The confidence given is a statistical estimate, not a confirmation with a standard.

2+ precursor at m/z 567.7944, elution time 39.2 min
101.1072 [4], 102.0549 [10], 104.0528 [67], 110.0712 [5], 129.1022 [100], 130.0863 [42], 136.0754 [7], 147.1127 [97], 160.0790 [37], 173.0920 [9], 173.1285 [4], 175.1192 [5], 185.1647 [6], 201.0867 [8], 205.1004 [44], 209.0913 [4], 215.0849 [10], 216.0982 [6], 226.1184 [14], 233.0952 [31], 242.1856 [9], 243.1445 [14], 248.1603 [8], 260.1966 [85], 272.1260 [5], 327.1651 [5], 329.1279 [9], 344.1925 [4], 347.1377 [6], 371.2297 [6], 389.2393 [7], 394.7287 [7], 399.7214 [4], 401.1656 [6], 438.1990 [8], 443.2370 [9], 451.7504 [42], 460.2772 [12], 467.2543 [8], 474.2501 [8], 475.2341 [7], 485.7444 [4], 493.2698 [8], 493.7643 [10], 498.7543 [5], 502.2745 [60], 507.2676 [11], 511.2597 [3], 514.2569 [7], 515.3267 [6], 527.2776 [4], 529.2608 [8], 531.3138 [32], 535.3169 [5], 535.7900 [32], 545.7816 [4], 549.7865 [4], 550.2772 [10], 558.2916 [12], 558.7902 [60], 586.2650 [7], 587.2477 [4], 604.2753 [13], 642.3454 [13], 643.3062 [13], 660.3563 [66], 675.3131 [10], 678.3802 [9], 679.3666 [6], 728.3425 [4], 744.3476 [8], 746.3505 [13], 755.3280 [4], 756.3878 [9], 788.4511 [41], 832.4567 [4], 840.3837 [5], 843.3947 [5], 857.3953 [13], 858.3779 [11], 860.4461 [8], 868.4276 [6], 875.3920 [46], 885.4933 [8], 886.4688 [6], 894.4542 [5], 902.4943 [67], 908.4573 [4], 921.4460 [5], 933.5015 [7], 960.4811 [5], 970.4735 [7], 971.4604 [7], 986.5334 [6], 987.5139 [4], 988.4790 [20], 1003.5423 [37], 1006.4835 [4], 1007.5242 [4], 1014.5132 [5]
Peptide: MTNKEAAELK, probability 0.99
Calculated mass: 1133.5751 Da | Share of listed intensity explained: 75% | Bond coverage: 9 of 9 | Measured neutral mass: 1133.574 Da | Specificity: one end was not made by the enzyme
Assignments:
* 129.1022 = y1-H2O
* 147.1127 = y1
* 260.1966 = y2
* 902.4943 = y8
* 104.0528 = immonium M
* 660.3563 = y6
* 558.7902 = precursor-H2O 2+
* 502.2745 = y9 2+
* 875.3920 = b8
* 205.1004 = a2
* 130.0863 = y1-NH3
* 451.7504 = y8 2+
* 788.4511 = y7
* 1003.5423 = y9
* 531.3138 = y5
* 233.0952 = b2
* 988.4790 = b9
* 243.1445 = internal NK
* 746.3505 = b7
* 642.3454 = y6-H2O
* 604.2753 = b5
* 460.2772 = y4
* 493.7643 = y9-NH3 2+
* 675.3131 = b6
* 215.0849 = b2-H2O
* 102.0549 = immonium E
* 242.1856 = y2-H2O
* 443.2370 = y8-NH3 2+
* 173.0920 = internal EA-CO
* 329.1279 = b3-H2O
* 493.2698 = y9-H2O 2+
* 438.1990 = b8 2+
* 201.0867 = internal EA
* 389.2393 = y3
* 394.7287 = y7 2+
* 970.4735 = b9-H2O
* 475.2341 = b4
* 586.2650 = b5-H2O
* 401.1656 = internal EAAE
* 371.2297 = y3-H2O
* 347.1377 = b3
* 216.0982 = internal TN
* 960.4811 = a9
* 272.1260 = internal EAA
* 587.2477 = b5-NH3
* 344.1925 = internal TNK
* 101.1072 = immonium K
* 728.3425 = b7-H2O

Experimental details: enzyme=trypsin. The fragmentation method was HCD, and the measurements were made on Orbitrap Exploris 480.